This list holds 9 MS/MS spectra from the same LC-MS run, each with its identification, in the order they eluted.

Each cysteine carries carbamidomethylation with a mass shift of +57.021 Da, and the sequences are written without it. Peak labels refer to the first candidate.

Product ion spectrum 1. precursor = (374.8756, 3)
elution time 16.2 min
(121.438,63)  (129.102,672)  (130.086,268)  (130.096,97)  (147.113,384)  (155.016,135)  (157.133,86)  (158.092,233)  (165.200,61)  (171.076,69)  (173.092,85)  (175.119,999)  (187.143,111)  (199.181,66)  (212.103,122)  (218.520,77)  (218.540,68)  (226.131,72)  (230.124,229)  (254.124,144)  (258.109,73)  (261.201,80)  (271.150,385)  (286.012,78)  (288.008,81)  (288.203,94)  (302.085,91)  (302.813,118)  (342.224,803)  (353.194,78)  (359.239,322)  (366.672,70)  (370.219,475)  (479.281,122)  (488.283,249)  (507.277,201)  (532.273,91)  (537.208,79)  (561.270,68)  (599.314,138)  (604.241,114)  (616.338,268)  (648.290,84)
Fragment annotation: {"y1-17": 158.09, "y1": 175.12, "b2-17": 254.12, "QE internal": 258.11, "b2": 271.15, "y2": 288.20, "a3": 342.22, "b3-17": 353.19, "y3": 359.24, "b3": 370.22, "a4": 479.28, "y4": 488.28, "b4": 507.28, "y5-17": 599.31, "y5": 616.34}
Assignment: RNVHQEALR, probability 0.99
Mods: none
Formula: C46H79N19O14
Intensity explained: 56%
Precursor neutral mass: 1121.605 Da

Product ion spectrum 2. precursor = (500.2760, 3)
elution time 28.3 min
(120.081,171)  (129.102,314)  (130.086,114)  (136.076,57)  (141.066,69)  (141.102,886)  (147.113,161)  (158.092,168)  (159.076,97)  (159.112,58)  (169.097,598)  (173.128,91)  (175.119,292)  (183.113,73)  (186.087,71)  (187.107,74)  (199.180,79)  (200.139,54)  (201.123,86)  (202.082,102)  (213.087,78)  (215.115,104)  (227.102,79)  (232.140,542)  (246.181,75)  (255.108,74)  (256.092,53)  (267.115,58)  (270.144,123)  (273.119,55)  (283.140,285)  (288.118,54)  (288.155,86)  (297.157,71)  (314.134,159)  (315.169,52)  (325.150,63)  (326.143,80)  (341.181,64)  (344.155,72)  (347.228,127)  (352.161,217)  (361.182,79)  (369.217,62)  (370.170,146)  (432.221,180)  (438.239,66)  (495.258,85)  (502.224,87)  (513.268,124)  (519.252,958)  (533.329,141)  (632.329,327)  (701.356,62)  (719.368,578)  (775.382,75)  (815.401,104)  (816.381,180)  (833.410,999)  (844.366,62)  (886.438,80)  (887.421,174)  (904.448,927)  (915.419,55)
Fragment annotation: {"y1-18": 129.10, "y1-17": 130.09, "y1": 147.11, "b2-17": 183.11, "b2": 200.14, "y2": 246.18, "y3": 347.23, "b7-18(2+)": 361.18, "b5-18": 495.26, "b5": 513.27, "y5": 533.33}
Assignment: KAPDTPEQVSVTVK, probability 0.90
Mods: none
Formula: C65H111N17O23
Intensity explained: 11%
Precursor neutral mass: 1497.806 Da

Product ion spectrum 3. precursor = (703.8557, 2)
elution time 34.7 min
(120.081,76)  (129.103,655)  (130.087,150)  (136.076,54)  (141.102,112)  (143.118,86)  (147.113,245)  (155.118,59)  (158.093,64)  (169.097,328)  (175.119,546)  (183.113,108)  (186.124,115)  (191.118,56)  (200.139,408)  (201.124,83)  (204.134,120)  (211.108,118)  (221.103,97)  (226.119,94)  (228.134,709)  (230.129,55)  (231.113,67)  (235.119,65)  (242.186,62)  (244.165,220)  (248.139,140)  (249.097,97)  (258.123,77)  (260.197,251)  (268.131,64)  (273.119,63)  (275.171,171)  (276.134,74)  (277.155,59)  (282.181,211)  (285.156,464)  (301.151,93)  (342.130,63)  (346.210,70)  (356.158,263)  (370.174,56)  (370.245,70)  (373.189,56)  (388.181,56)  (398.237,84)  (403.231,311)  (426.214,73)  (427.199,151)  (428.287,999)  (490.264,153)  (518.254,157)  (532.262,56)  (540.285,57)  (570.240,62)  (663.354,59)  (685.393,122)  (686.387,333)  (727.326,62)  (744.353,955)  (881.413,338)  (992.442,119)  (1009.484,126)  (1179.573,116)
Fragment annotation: {"y1-17": 158.09, "y1": 175.12, "a2": 200.14, "b2-17": 211.11, "b2": 228.13, "HP internal": 235.12, "b3-17": 268.13, "y2-17": 273.12, "b3": 285.16, "PED internal": 342.13, "a4": 370.25, "b4": 398.24, "y3": 403.23, "y4": 518.25, "PEDID internal": 570.24, "b6": 663.35, "y6-17": 727.33, "y6": 744.35, "y7": 881.41, "y8-17": 992.44, "y8": 1009.48, "y10": 1179.57}
Assignment: NLGIQHPEDIDR, probability 0.99
Mods: none
Formula: C59H95N19O21
Intensity explained: 44%
Precursor neutral mass: 1405.697 Da

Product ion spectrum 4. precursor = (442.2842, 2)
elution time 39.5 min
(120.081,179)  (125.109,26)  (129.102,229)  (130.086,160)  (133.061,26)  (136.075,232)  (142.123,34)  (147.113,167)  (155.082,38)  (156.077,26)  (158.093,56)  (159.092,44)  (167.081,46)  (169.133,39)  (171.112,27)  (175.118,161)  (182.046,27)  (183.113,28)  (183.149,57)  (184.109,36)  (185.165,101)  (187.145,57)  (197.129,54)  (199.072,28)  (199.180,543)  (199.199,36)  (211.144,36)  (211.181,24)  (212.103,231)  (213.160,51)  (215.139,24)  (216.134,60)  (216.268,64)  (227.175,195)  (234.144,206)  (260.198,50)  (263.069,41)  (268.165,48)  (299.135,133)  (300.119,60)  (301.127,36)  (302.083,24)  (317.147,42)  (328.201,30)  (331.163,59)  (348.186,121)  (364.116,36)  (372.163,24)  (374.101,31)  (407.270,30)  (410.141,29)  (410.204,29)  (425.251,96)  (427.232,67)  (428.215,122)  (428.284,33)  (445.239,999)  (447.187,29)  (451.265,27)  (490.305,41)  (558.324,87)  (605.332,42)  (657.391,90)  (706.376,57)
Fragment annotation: {"y1-18": 129.10, "y1-17": 130.09, "y1": 147.11, "IP-28 internal": 183.15, "PN-28 internal": 184.11, "IV-28 internal": 185.17, "a2": 199.18, "IP internal": 211.14, "PN internal": 212.10, "IV internal": 213.16, "y2-18": 216.13, "b2": 227.18, "y2": 234.14, "PNS internal": 299.14, "y3-17": 331.16, "y3": 348.19, "y4-18": 427.23, "y4-17": 428.22, "y4": 445.24, "y5": 558.32, "y6": 657.39}
Assignment: IIVIPNSK, probability 0.99
Mods: none
Formula: C41H74N10O11
Intensity explained: 64%
Precursor neutral mass: 882.554 Da

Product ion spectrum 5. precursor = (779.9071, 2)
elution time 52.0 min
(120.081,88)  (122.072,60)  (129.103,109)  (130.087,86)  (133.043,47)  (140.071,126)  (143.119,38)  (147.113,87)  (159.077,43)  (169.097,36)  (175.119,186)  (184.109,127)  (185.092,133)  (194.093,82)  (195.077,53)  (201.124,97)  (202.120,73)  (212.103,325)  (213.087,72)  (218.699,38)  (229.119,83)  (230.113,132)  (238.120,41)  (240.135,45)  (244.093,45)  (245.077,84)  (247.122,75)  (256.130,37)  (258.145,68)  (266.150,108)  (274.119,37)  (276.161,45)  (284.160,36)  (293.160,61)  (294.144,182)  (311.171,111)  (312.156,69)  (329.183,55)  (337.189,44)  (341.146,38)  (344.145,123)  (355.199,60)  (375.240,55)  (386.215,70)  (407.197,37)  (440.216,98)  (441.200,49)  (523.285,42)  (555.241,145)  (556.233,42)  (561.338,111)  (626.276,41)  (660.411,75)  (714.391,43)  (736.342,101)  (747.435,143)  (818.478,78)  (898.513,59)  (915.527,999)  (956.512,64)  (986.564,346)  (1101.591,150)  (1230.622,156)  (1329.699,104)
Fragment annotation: {"AS internal": 159.08, "AP internal": 169.10, "y1": 175.12, "TV internal": 201.12, "a2": 202.12, "b2-18": 212.10, "b2-17": 213.09, "VE internal": 229.12, "b2": 230.11, "PAS-18 internal": 238.12, "APA internal": 240.14, "ED internal": 245.08, "PAS internal": 256.13, "ASV internal": 258.15, "b3-18": 311.17, "b3-17": 312.16, "b3": 329.18, "VED internal": 344.15, "PASV internal": 355.20, "y3": 375.24, "b4-18": 440.22, "b4-17": 441.20, "b5-18": 555.24, "b5-17": 556.23, "y5": 561.34, "b6-18": 626.28, "y6": 660.41, "y7": 747.44, "y8": 818.48, "y9-17": 898.51, "y9": 915.53, "y10": 986.56, "y11": 1101.59, "y12": 1230.62, "y13": 1329.70}
Assignment: QTVEDAPASVSVVTR, probability 0.99
Mods: none
Formula: C65H111N19O25
Intensity explained: 68%
Precursor neutral mass: 1557.800 Da

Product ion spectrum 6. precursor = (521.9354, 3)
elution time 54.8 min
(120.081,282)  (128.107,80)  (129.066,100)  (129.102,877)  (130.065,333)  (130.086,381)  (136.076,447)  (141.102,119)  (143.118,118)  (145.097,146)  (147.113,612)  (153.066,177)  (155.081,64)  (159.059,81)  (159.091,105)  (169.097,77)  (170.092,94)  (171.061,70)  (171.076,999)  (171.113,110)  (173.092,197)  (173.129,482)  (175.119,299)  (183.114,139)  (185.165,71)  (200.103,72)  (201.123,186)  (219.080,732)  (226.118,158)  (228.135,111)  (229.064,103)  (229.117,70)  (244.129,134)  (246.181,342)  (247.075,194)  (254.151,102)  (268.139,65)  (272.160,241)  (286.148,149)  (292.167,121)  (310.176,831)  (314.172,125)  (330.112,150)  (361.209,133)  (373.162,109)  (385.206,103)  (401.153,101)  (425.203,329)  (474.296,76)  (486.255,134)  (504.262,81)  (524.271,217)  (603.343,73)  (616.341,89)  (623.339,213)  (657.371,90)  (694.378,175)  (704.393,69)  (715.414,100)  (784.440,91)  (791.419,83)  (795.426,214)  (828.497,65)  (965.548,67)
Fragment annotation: {"y1-18": 129.10, "y1-17": 130.09, "y1": 147.11, "W immonium": 159.09, "a2": 201.12, "b2": 229.12, "y2": 246.18, "y3": 361.21, "y4": 474.30, "b4": 486.26, "y5": 603.34, "y6": 704.39, "y7": 791.42}
Assignment: IDKEWTSTEIDVK, probability 0.99
Mods: none
Formula: C69H110N16O25
Intensity explained: 24%
Precursor neutral mass: 1562.784 Da
Likely also present: NMTAVVDYK/2 at m/z 520.76, with y2 310.18, y3 425.20, y4 524.27, y5 623.34, y6 694.38, y7 795.43

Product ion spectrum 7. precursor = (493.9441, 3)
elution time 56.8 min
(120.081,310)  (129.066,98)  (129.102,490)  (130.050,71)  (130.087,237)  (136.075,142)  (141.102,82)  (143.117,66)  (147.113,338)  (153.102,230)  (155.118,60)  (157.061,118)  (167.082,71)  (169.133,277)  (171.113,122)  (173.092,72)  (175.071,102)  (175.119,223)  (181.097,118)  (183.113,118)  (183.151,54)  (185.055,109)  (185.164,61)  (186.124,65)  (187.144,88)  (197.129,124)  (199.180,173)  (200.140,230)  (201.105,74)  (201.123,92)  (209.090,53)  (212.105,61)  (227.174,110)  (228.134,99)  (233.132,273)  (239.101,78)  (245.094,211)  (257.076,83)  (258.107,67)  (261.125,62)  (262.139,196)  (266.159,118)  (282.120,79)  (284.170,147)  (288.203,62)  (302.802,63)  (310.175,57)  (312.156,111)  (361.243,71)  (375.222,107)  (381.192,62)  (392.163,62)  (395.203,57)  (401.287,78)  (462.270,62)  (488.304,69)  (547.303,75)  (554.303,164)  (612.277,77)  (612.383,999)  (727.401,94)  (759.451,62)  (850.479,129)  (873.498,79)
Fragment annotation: {"y1-18": 129.10, "y1-17": 130.09, "a2": 143.12, "y1": 147.11, "b2-18": 153.10, "b2": 171.11, "y2": 262.14, "y3": 375.22, "y4": 488.30}
Assignment: LGAENSGHIILLDK, probability 0.90
Mods: none
Formula: C65H110N18O21
Intensity explained: 22%
Precursor neutral mass: 1478.810 Da

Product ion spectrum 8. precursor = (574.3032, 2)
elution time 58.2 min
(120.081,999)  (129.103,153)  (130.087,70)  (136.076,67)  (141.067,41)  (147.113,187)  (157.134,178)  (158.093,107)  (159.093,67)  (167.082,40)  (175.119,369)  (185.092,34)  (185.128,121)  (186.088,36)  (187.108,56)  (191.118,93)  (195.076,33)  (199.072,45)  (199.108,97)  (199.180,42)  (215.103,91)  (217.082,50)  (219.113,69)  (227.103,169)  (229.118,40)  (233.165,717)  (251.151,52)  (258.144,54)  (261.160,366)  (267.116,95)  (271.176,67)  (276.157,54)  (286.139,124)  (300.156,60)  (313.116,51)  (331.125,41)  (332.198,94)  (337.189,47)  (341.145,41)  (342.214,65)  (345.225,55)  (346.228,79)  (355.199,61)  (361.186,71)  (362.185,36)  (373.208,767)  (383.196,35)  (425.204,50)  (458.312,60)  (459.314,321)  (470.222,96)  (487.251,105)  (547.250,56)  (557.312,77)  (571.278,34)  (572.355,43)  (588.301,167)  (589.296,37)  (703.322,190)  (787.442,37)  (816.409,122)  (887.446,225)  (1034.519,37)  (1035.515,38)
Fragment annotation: {"F immonium": 120.08, "y1-18": 129.10, "y1-17": 130.09, "y1": 147.11, "AI-28 internal": 157.13, "AI internal": 185.13, "FA-28 internal": 191.12, "DT-18 internal": 199.07, "PE-28 internal": 199.11, "DT internal": 217.08, "FA internal": 219.11, "PE internal": 227.10, "ID internal": 229.12, "a2": 233.17, "y2-18": 258.14, "b2": 261.16, "y2": 276.16, "y5-17(2+)": 286.14, "AID internal": 300.16, "DTN-18 internal": 313.12, "DTN internal": 331.13, "b3": 332.20, "NPE internal": 341.15, "y3-18": 355.20, "y3": 373.21, "y4-17": 470.22, "y4": 487.25, "y5-17": 571.28, "y5": 588.30, "y6": 703.32, "y7": 816.41, "y8": 887.45, "y9": 1034.52, "y9 13C": 1035.52}
Assignment: IFAIDTNPEK, probability 0.99
Mods: none
Formula: C52H82N12O17
Intensity explained: 72%
Precursor neutral mass: 1146.592 Da

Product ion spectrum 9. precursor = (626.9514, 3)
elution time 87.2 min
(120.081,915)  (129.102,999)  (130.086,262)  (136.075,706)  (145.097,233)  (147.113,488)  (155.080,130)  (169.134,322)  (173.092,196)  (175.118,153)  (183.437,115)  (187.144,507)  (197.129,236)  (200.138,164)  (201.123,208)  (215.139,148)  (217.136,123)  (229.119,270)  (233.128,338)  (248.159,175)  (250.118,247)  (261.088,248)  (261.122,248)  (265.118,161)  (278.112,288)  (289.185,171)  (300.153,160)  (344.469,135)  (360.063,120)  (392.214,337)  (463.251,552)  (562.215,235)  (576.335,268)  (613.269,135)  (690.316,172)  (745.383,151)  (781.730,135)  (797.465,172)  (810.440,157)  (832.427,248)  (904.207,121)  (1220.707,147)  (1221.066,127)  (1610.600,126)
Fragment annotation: {"F immonium": 120.08, "y1-18": 129.10, "y1-17": 130.09, "Y immonium": 136.08, "y1": 147.11, "PY-28 internal": 233.13, "y2": 248.16, "a2": 250.12, "b2-17": 261.09, "PY internal": 261.12, "YT internal": 265.12, "b2": 278.11, "y4": 392.21, "y5": 463.25, "PYEGD internal": 562.22, "y6": 576.34, "y8": 810.44}
Assignment: NYTPYEGDESFLAGSTK, probability 0.90
Mods: none
Formula: C83H119N19O31
Intensity explained: 57%
Precursor neutral mass: 1877.832 Da

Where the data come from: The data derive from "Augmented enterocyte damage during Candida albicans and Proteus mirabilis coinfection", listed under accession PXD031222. Organisms in this study: Candida albicans and Proteus mirabilis HI4320. Sample details: strain: HI4320; medium: KBM cell culture medium; treatment: none (unconditioned medium); time: 5 h. The proteins had been digested by trypsin. Spectra from Q Exactive HF.